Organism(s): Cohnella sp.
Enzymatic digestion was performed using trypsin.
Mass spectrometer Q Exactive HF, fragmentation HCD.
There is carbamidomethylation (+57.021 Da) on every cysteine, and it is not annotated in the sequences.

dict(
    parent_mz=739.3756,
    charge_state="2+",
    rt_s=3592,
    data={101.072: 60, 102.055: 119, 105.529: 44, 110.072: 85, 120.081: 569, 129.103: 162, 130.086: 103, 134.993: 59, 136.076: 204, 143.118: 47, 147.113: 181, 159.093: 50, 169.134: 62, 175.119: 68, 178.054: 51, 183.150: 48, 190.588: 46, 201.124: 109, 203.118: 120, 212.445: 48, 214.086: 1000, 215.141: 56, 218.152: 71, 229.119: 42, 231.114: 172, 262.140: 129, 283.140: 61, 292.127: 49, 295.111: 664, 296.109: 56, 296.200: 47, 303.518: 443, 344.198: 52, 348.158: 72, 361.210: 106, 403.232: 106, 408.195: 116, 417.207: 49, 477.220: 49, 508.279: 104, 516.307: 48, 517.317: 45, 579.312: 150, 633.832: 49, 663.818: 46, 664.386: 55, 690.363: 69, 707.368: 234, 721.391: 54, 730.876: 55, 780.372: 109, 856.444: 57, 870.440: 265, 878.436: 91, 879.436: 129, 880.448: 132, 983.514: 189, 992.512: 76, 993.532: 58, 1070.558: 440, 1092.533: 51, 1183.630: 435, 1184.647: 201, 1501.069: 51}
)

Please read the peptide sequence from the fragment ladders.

The 2+ precursor ion, m/z 739.3756, has neutral mass 1476.737 Da.

The y series is read from the C-terminus and starts from water plus a proton (19.018):
y1 147.113: +128.095 = K
y2 262.140: +115.027 = D
y3 361.210: +99.070 = V
y4 508.279: +147.069 = F
y5 579.312: +71.033 = A
y6 707.368: +128.056 = Q
y7 870.440: +163.072 = Y
y8 983.514: +113.074 = L/I
y9 1070.558: +87.044 = S
y10 1183.630: +113.072 = L/I
Step from the last y ion to MH+: 294.11 = maybe F + M(+15.99), or M + Y; order not shown

b fragments, read from the N-terminus, starting with one proton (1.007):
b2 295.111: +294.104 = maybe F + M(+15.99), or M + Y; order not shown
b3 408.195: +113.084 = L/I

From these steps alone: <294.104>LSLYQAFVDK. Each L may be isoleucine.

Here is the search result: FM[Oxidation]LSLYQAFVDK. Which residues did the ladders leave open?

FM[Oxidation] weighs 294.104, for the gap of 294.104.
Whole peptide: calculated 1476.732 Da, measured 1476.737.

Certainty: 99%
Explained peaks: 101.072 [Imm-Q], 120.081 [Imm-F], 129.103 [y1-H2O], 130.086 [y1-NH3], 136.076 [Imm-Y], 147.113 [y1], 201.124 [internal-LS], 231.114 [b2-CH4SO], 262.140 [y2], 292.127 [internal-YQ], 295.111 [b2], 344.198 [b3-CH4SO], 348.158 [internal-M[Oxidation]LS], 361.210 [y3], 408.195 [b3], 477.220 [b4-H2O], 508.279 [y4], 579.312 [y5], 707.368 [y6], 870.440 [y7], 983.514 [y8], 1070.558 [y9], 1183.630 [y10]